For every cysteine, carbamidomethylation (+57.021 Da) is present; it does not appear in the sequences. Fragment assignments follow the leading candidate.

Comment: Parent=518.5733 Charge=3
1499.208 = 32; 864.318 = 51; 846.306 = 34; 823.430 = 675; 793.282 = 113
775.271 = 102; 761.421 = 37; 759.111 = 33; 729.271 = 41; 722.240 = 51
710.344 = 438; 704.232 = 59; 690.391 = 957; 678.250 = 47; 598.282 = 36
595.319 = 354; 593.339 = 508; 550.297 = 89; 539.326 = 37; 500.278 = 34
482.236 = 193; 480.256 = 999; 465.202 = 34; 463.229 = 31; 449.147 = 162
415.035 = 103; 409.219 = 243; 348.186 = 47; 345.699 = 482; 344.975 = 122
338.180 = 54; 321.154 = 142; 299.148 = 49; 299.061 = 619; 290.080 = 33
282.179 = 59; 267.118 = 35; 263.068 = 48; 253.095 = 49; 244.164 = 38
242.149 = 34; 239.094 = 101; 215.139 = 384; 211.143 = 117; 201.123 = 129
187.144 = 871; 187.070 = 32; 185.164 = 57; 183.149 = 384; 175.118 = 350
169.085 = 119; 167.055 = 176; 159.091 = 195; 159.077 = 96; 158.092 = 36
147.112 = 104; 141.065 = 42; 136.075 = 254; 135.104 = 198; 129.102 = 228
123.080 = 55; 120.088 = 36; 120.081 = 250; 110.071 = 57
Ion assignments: 175.118 (y1), 338.180 (y2), 409.219 (y3), 480.256 (y4), 593.339 (y5), 690.391 (y6), 345.699 (y6^2), 761.421 (y7), 187.070 (b2), 722.240 (b6), 793.282 (b7), 864.318 (b8), 158.092 (y1-NH3), 321.154 (y2-NH3), 463.229 (y4-NH3), 704.232 (b6-H2O), 775.271 (b7-H2O), 846.306 (b8-H2O), 159.077 (a2), 183.149 (internal PL-CO), 211.143 (internal PL), 263.068 (internal M(+15.99)D), 282.179 (internal APL), 449.147 (internal DWM(+15.99)), 136.075 (imm. Y), 159.091 (imm. W)
Assignment: ADWM(+15.99)DSAAPLAAYR 0.99
Molecular formula: C68H100N18O22S
Theoretical neutral mass: 1552.6980 Da
Error: +0.0 ppm
Cleavages seen: 9 of 13
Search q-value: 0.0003
Protein match: Peroxisomal acyl-coenzyme A oxidase 3 (Acox3, Q9EPL9)
Residues: 506-519
Protein's organism: Mus musculus
Neutral mass: 1552.698 Da
Probably co-isolated: TLLDISGYR (2+, m/z 519.28): 215.139 (b2), 482.236 (y4), 595.319 (y5), 710.344 (y6), 823.430 (y7)

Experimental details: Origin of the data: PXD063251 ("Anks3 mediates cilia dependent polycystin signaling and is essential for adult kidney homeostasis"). This one is from Mus musculus. Cleaved with trypsin. MS used: Q Exactive Plus.